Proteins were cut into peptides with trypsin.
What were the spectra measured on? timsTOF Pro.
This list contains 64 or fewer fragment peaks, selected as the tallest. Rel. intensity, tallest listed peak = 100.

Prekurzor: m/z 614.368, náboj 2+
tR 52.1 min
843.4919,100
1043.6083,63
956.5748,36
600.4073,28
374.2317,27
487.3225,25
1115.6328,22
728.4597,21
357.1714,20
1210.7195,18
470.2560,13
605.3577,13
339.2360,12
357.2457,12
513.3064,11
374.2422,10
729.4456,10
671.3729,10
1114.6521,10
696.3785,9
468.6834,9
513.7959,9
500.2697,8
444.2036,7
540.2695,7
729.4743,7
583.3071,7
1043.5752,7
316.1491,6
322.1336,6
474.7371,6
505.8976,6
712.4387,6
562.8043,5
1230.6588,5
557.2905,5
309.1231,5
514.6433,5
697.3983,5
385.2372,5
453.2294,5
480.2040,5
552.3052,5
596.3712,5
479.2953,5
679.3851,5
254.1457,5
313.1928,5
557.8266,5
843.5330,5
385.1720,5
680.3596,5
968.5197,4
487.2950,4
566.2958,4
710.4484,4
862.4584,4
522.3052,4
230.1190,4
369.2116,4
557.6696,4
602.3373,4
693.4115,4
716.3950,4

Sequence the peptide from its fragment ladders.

The 2+ precursor at m/z 614.368 corresponds to a neutral mass of 1226.721 Da.

y ladder, starting at 19.018 for water plus a proton, read from the C-terminus:
y? 374.2422: +355.2244 = a stretch of undetermined residues
y? 487.3225: +113.0803 = L/I
y? 600.4073: +113.0848 = L/I
y? 728.4597: +128.0524 = Q
y? 843.4919: +115.0322 = D
y? 956.5748: +113.0829 = L/I
y? 1043.6083: +87.0335 = S
y? 1114.6521: +71.0438 = A
Step from the final y ion to the whole peptide (MH+): 113.08 = L/I

These singly charged ions give only part of the sequence: LASLDQLL{355.2244}. L stands for leucine or isoleucine, which have the same mass.

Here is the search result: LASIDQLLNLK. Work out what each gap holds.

NLK accounts for the 355.2244 gap (calc. 355.222).
Peptide mass: 1226.723 Da (calculated).

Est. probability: 0.99
Marked peaks: 254.1457 is b3-H2O; 316.1491 is SID internal; 374.2422 is y3; 487.3225 is y4; 500.2697 is b5; 513.3064 is y9-H2O++; 513.7959 is y9-NH3++; 522.3052 is y9++; 557.8266 is y10++; 600.4073 is y5; 605.3577 is prec-H2O++; 728.4597 is y6; 843.4919 is y7; 956.5748 is y8; 1043.6083 is y9; 1114.6521 is y10